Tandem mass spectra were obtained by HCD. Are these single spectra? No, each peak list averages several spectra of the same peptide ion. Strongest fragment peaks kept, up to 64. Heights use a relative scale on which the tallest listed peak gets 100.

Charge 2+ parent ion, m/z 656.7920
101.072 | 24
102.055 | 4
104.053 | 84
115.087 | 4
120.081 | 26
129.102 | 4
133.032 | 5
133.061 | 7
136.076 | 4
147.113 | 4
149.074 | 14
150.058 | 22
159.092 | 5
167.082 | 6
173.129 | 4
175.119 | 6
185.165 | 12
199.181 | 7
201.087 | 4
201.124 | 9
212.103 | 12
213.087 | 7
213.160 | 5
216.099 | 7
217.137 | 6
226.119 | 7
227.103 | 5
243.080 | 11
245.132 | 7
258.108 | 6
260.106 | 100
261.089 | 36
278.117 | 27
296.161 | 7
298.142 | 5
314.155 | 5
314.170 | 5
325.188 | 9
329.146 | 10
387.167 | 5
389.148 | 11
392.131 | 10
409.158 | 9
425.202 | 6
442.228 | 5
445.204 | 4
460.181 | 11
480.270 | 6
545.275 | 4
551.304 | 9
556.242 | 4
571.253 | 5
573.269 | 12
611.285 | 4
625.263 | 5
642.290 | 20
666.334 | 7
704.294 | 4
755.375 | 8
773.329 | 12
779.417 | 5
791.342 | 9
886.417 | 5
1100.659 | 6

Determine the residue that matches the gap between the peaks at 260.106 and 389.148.
The interval measures 129.042 and matches glutamate (E), residue mass 129.043.

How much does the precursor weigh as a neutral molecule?
A neutral mass of 1311.569 Da follows from (m/z − 1.00728) × 2.

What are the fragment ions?
Q immonium: 101.072
E immonium: 102.055
M immonium: 104.053
y1: 150.058
int SL-CO: 173.129
int EA: 201.087
int SL: 201.124
int LM-CO: 217.137
b2-NH3: 243.080
int LM: 245.132
int QE: 258.108
b2: 260.106
y2-NH3: 261.089
y2: 278.117
int EAL-H2O: 296.161
int EAL: 314.170
int QEA: 329.146
b3: 389.148
y3-NH3: 392.131
y3: 409.158
int QEAL: 442.228
int EALM: 445.204
b4: 460.181
a5: 545.275
b5-NH3: 556.242
b5: 573.269
b7-H2O: 773.329
b7: 791.342
b8-H2O: 886.417

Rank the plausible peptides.
MQEALMSLMQM [0.99]